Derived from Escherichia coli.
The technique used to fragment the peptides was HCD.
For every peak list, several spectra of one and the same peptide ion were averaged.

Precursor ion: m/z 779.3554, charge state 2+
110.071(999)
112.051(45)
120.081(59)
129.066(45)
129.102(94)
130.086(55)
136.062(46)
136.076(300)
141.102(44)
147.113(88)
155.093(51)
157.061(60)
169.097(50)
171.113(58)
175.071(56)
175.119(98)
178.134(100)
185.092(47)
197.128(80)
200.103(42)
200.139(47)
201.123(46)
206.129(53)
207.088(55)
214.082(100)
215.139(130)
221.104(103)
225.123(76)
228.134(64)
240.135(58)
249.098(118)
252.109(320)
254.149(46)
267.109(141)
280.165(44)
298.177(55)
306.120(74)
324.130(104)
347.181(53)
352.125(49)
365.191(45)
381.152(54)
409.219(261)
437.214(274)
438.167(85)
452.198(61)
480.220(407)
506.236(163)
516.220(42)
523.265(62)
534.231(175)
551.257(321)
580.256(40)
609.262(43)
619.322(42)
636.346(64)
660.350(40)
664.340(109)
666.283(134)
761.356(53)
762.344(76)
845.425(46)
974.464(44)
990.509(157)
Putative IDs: {"ELGGYENAMISAM(ox)R": "55%", "ELGGYENAM(ox)ISAMR": "5%"}
Same sequence; the site is what is uncertain.
Fragment assignments under the best match: y4 (480.220) | imm Y (136.076) | a2 (215.139) | y1 (175.119) | b2-H2O (225.123) | y8-CH4SO (845.425) | y9-CH4SO (974.464) | y6-CH4SO (660.350)